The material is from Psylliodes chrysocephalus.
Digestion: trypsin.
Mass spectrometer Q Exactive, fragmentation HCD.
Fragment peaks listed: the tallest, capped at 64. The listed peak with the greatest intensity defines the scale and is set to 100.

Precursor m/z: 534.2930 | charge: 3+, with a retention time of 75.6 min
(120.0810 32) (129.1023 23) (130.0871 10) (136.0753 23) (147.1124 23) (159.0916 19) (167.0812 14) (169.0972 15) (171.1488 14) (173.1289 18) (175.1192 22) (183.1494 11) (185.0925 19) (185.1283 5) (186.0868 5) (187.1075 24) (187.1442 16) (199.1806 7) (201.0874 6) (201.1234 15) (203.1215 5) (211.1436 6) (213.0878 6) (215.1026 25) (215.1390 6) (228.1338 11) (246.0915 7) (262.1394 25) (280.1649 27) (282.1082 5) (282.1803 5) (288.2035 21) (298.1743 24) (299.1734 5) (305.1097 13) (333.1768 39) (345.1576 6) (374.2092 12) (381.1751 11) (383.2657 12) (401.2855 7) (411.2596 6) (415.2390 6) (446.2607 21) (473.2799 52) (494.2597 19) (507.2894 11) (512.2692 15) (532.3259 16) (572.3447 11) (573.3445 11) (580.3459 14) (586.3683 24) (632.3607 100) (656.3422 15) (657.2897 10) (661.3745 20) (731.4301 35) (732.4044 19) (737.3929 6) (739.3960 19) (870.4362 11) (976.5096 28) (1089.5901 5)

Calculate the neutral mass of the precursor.
First m/z − 1.00728, then × 3: 1599.857 Da.

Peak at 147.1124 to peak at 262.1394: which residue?
It works out to 115.0270, which fits aspartate (D) (residue mass 115.0269).

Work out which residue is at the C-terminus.
Lysine, written K.

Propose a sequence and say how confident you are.
VDPSIIGGMVVSIADK
Estimated confidence: 99%

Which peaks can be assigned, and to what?
y1 at 147.1124, y2 at 262.1394, y3 at 333.1768, y4 at 446.2607, y6 at 632.3607, y7 at 731.4301, y10 at 976.5096, y11 at 1089.5901, b2 at 215.1026, b5 at 512.2692, b8 at 739.3960, b9 at 870.4362, y1-H2O at 129.1023, y1-NH3 at 130.0871, b4-H2O at 381.1751, b5-H2O at 494.2597, a2 at 187.1075, IGG internal at 228.1338, GGM internal at 246.0915, PSI-H2O internal at 280.1649, PSI internal at 298.1743, GGMV internal at 345.1576, PSII internal at 411.2596